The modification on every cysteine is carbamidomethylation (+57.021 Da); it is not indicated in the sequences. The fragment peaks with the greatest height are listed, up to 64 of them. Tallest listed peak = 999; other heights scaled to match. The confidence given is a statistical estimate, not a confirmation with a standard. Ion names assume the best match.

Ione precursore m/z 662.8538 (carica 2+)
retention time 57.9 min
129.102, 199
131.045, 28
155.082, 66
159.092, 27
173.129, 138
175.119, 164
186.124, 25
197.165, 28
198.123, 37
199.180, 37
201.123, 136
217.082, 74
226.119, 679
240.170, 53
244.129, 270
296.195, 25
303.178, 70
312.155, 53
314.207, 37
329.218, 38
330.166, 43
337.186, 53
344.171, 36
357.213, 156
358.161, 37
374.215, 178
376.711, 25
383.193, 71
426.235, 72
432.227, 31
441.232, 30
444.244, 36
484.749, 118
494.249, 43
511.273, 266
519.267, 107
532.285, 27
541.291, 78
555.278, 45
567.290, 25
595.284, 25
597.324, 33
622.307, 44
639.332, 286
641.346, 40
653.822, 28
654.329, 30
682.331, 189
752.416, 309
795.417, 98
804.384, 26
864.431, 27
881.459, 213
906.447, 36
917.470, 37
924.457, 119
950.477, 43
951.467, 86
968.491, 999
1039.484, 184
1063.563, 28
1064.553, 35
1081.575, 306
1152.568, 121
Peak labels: 175.12: y1 | 303.18: y2 | 374.22: y3 | 511.27: y4 | 639.33: y5 | 752.42: y6 | 376.71: y6++ | 881.46: y7 | 441.23: y7++ | 968.49: y8 | 484.75: y8++ | 1081.58: y9 | 541.29: y9++ | 131.05: b1 | 244.13: b2 | 357.21: b3 | 444.24: b4 | 494.25: y4-NH3 | 622.31: y5-NH3 | 864.43: y7-NH3 | 432.23: y7-H2O++ | 950.48: y8-H2O | 951.47: y8-NH3 | 1063.56: y9-H2O | 1064.55: y9-NH3 | 532.29: y9-H2O++ | 226.12: b2-H2O | 426.24: b4-H2O | 555.28: b5-H2O | 329.22: a3 | 173.13: internal LS-CO | 201.12: internal LS | 217.08: internal SE | 296.20: internal LLS-H2O | 312.16: internal LSE-H2O | 314.21: internal LLS | 330.17: internal LSE
Match: [+43.0058]-SLLSELQHAQR 99%
Modified residues: carbamylation on the N-terminus; Elemental formula: C55H93N19O19; Error: +2.7 ppm; Species: Homo sapiens; Precursor neutral mass: 1323.693 Da; Order not shown by the fragments: none

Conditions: Sample organism: Homo sapiens. Recorded for this sample: clinical group: histologically normal; time: adult; material: CD4+ T cells; extract: basic reversed-phase peptide fractionation; method: basic reversed-phase fractionation, LTQ Orbitrap Elite; fraction: 11. Proteins were digested with trypsin. For these spectra the fragmentation method was HCD.